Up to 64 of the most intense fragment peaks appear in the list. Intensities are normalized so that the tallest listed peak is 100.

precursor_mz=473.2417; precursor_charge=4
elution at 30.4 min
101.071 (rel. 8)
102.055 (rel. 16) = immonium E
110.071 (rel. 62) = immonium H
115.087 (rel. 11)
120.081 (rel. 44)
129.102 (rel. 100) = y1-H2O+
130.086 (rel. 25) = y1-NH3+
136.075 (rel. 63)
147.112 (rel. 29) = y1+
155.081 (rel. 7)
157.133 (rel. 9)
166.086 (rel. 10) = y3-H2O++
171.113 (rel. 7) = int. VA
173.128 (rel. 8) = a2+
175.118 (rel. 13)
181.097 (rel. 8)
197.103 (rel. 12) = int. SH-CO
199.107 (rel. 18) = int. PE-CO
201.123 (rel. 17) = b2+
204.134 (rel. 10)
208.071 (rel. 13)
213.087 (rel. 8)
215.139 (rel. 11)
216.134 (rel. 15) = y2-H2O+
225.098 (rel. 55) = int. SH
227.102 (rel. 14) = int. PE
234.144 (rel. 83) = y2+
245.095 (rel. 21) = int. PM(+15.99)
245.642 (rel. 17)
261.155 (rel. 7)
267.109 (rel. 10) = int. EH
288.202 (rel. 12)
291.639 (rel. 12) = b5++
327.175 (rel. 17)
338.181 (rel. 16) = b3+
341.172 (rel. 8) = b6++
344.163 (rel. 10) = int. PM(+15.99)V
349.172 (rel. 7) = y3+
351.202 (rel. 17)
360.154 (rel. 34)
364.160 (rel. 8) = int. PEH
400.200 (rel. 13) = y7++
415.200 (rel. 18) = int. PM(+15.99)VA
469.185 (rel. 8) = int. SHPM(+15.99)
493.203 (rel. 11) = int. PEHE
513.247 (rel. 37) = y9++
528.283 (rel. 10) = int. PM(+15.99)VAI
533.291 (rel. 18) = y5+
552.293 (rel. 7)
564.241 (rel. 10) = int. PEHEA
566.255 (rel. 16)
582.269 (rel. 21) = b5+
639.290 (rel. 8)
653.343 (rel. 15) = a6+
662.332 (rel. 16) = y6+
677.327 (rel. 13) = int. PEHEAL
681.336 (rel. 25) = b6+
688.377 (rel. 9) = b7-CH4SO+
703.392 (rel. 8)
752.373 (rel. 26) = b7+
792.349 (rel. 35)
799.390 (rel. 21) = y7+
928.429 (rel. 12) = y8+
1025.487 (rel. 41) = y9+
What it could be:
- LSHPM(+15.99)VAIPEHEALDSK - confident, 99%
Modified residues: oxidation on M5
Calculated mass: 1888.9353 Da
Precursor error: +1.3 ppm
Explained intensity: 70%
Backbone bonds with an ion: 13 of 16
From protein: Muscular LMNA-interacting protein (MLIP, Q5VWP3)
Organism: Homo sapiens
Precursor neutral mass: 1888.938 Da
Order not shown by the fragments: L1-S2, P4-M5, A13-L14

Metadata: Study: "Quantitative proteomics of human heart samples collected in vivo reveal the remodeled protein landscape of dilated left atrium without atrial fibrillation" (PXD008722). organism=Homo sapiens. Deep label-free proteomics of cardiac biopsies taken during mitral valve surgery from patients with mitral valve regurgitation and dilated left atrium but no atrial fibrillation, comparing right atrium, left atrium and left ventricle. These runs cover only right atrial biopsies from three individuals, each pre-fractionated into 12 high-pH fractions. Experimental condition: material: right atrium biopsy; clinical group: mitral valve regurgitation; fraction: 12. Proteins were proteolysed with trypsin. Instrument: Q Exactive, HCD.